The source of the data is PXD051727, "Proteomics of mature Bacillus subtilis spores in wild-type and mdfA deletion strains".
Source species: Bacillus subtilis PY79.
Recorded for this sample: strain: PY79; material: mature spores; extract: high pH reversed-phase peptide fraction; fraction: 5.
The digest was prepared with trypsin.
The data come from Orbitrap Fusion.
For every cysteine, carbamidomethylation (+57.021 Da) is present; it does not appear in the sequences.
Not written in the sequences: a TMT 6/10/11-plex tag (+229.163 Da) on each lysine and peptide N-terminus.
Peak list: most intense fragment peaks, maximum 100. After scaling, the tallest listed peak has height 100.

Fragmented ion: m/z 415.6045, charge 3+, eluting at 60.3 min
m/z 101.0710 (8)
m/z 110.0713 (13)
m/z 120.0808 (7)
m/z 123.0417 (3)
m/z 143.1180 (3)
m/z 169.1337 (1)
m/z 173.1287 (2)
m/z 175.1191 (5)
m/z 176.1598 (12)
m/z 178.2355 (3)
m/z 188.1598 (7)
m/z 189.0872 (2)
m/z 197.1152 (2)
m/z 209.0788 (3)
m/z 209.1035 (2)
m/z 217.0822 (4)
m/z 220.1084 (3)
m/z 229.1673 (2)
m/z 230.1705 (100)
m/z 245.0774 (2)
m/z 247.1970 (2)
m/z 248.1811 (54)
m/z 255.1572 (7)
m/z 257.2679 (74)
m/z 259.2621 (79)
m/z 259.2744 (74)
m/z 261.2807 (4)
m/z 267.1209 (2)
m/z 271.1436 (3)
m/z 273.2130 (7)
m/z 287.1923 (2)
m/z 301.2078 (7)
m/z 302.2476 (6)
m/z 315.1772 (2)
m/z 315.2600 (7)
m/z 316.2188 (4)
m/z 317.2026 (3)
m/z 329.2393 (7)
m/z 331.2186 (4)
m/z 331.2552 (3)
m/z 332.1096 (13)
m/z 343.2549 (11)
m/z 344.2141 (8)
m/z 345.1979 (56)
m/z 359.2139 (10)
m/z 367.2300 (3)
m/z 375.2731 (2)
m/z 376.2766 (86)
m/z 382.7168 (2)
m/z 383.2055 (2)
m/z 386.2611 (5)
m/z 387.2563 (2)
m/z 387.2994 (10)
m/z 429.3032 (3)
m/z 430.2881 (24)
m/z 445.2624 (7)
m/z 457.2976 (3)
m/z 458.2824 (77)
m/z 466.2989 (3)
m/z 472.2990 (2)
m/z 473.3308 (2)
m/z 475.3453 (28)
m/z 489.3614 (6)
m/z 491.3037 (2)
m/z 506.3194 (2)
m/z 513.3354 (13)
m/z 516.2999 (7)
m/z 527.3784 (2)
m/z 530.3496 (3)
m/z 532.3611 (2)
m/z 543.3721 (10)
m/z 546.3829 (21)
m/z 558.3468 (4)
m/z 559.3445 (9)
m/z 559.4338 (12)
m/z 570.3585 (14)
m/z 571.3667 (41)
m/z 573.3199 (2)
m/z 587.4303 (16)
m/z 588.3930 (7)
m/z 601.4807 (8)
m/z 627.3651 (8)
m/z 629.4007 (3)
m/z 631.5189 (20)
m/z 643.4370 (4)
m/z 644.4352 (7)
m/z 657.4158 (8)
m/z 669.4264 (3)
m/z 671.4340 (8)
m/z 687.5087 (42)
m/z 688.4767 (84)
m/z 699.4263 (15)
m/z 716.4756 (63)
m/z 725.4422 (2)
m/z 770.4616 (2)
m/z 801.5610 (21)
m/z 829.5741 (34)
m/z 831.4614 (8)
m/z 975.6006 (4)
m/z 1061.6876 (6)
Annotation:
101.07	Imm-Q
230.17	cleaved tag
317.20	a1
345.20	b1
376.28	y1
430.29	a2
458.28	b2
475.35	y2
543.37	a3
546.38	y3
571.37	b3
657.42	y4-NH3
671.43	a4
699.43	b4
770.46	b5
Likeliest peptide: DLLQAVK (prob. 98%)
Modifications: only the fixed ones
Molecular formula: C51[13C]8H103N11[15N]2O15
Theoretical neutral mass: 1243.7906 Da
Error: +0.9 ppm
Bond coverage: 6 of 6
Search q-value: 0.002
Measured neutral mass: 1243.792 Da